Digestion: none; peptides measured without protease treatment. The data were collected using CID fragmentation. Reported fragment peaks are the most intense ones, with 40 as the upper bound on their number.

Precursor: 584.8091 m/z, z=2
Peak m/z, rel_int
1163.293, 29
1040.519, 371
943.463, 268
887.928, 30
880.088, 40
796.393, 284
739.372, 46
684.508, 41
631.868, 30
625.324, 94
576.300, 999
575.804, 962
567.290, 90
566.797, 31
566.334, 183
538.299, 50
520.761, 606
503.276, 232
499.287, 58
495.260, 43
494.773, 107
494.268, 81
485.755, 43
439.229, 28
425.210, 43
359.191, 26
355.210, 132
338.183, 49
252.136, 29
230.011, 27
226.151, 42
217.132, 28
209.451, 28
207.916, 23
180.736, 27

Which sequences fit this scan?
KPFGNSISRY
Est. probability: 99%

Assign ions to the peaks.
338.183 y(2); 425.210 y(3); 538.299 y(4); 625.324 y(5); 739.372 y(6); 796.393 y(7); 943.463 y(8); 1040.519 y(9); 520.761 y(9)^2; 226.151 b(2); 494.268 b(9)^2; 355.210 b(3)-H2O; 485.755 b(9)-NH3^2; 575.804 precursor-H2O^2; 576.300 precursor-NH3^2

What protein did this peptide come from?
Delta(14)-sterol reductase LBR (LBR, Q14739), residues 123 to 132.